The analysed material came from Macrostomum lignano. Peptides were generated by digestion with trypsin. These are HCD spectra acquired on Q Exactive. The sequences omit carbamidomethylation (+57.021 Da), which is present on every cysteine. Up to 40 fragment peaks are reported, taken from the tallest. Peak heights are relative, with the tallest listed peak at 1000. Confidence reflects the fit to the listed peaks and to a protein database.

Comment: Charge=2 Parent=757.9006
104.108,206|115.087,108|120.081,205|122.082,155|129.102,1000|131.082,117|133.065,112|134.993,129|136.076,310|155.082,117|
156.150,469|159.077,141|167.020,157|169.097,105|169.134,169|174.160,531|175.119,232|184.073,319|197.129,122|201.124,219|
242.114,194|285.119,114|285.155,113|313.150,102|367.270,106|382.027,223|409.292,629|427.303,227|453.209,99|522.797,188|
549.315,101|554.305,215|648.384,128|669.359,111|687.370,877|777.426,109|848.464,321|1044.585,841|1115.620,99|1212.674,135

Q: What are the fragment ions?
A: y1 +R = 175.119, y4 +VFQ = 549.315, y5 +V = 648.384, y6 +E = 777.426, y7 +A = 848.464, y9 +PV = 1044.585, y9++ = 522.797, y10 +A = 1115.620, y11 +P = 1212.674, b2 +SA = 159.077, b4-H2O = 285.119, b6-H2O = 453.209, a2 = 131.082, SGP internal = 242.114, ASGP internal = 313.150, immonium F = 120.081

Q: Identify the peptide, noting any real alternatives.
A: SASGPAPVAEVVFQR (confident)